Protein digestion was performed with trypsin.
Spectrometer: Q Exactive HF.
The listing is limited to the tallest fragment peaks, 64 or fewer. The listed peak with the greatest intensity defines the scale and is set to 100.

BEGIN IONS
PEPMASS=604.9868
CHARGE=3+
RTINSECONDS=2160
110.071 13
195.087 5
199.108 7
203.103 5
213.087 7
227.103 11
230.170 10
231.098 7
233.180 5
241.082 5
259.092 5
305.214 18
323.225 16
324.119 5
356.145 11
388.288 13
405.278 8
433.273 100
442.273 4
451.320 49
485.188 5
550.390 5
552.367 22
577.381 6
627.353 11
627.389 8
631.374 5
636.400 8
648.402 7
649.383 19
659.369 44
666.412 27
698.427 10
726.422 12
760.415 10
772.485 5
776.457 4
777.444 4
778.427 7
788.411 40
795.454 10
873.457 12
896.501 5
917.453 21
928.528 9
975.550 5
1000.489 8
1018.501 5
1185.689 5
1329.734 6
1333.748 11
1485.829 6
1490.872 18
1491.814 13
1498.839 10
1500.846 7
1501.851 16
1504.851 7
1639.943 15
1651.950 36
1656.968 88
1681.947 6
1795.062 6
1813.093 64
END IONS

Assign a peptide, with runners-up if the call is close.
1. (+304.21)-QPEEETENTK(+304.21) (prob. 0.99)

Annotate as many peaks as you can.
451.320 y1, 552.367 y2, 666.412 y3, 795.454 y4, 896.501 y5, 433.273 b1, 659.369 b3, 788.411 b4, 917.453 b5, 1018.501 b6, 648.402 y3-H2O, 649.383 y3-NH3, 777.444 y4-H2O, 778.427 y4-NH3, 1000.489 b6-H2O, 405.278 a1, 631.374 a3, 760.415 a4, 199.108 internal PE-CO, 203.103 internal ET-CO, 213.087 internal ET-H2O, 227.103 internal PE, 231.098 internal ET, 241.082 internal EE-H2O, 259.092 internal EE, 356.145 internal PEE, 485.188 internal PEEE, 305.214 cleaved tag

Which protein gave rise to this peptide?
Pericentriolar material 1 (Pcm1, A0A8I5ZUW5), residues 1298 to 1307.

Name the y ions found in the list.
y1, y2, y3, y4 and y5.